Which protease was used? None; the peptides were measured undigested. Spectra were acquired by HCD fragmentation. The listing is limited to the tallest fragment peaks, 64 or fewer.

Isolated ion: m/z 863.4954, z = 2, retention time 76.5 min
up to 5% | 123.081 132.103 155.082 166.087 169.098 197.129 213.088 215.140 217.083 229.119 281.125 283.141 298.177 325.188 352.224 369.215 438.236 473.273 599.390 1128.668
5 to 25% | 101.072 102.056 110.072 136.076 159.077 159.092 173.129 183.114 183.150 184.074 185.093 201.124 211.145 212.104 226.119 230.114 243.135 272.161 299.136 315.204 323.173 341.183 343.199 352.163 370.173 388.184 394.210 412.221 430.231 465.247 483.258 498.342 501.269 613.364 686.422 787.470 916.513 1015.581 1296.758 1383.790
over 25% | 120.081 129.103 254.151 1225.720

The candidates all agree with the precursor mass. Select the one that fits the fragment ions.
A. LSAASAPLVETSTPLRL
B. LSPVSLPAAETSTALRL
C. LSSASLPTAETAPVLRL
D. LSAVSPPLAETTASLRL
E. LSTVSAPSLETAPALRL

A.

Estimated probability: 99%
Labelled peaks: 132.103 [y1], 498.342 [y4], 599.390 [y5], 686.422 [y6], 787.470 [y7], 916.513 [y8], 1015.581 [y9], 1128.668 [y10], 1225.720 [y11], 613.364 [y11^2], 1296.758 [y12], 1383.790 [y13], 201.124 [b2], 272.161 [b3], 343.199 [b4], 430.231 [b5], 501.269 [b6], 183.114 [b2-H2O], 254.151 [b3-H2O], 325.188 [b4-H2O], 412.221 [b5-H2O], 483.258 [b6-H2O], 173.129 [a2], 315.204 [a4], 473.273 [a6], 159.077 [int. SA], 169.098 [int. AP], 183.150 [int. PL-CO], 211.145 [int. PL], 212.104 [int. SAA-H2O], 229.119 [int. VE], 230.114 [int. SAA], 369.215 [int. SAPL], 102.056 [E immonium]